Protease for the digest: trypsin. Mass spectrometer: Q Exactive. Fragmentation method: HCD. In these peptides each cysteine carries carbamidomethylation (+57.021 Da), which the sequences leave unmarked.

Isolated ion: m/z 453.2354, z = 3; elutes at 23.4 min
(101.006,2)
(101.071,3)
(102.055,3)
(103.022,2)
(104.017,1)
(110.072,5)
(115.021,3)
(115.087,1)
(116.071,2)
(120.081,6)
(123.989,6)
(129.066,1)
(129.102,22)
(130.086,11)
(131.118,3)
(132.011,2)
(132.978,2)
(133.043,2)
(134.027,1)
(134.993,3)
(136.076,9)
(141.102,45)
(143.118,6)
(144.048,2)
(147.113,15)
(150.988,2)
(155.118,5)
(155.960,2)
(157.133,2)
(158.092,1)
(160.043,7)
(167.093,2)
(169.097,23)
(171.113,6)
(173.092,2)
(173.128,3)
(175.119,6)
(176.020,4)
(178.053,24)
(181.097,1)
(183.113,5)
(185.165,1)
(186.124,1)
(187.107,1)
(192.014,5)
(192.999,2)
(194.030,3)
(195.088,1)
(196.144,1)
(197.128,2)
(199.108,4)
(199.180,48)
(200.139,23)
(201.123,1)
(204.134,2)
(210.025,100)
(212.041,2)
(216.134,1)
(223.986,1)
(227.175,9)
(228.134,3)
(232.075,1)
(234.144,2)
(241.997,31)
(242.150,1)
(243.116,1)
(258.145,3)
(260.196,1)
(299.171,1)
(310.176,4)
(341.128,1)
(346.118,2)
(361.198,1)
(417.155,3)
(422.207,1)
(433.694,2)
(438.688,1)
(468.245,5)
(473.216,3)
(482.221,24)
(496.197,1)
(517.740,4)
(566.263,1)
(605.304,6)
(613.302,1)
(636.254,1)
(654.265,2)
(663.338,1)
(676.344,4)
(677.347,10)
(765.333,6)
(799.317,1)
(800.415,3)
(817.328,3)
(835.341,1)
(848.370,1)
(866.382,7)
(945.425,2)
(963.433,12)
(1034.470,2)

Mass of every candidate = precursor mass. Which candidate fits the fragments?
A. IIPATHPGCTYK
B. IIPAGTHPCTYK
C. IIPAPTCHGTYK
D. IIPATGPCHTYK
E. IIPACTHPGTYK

The answer is C. b and y ions with a match: 8 for A, 8 for B, 13 for C, 8 for D and 9 for E.

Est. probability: 0.99
Annotation: immonium H = 110.072, y1-H2O = 129.102, y1-NH3 = 130.086, immonium C(cam) = 133.043, immonium Y = 136.076, y1 = 147.113, a2 = 199.180, b2 = 227.175, y2 = 310.176, y7 2+ = 433.694, y4 = 468.245, y8-H2O 2+ = 473.216, y8 2+ = 482.221, int(PTCH) = 496.197, y9 2+ = 517.740, y10 2+ = 566.263, y5 = 605.304, int(PTCHGT) = 654.265, y6 = 765.333, y7-H2O = 848.370, y7 = 866.382, y8-H2O = 945.425, y8 = 963.433, y9 = 1034.470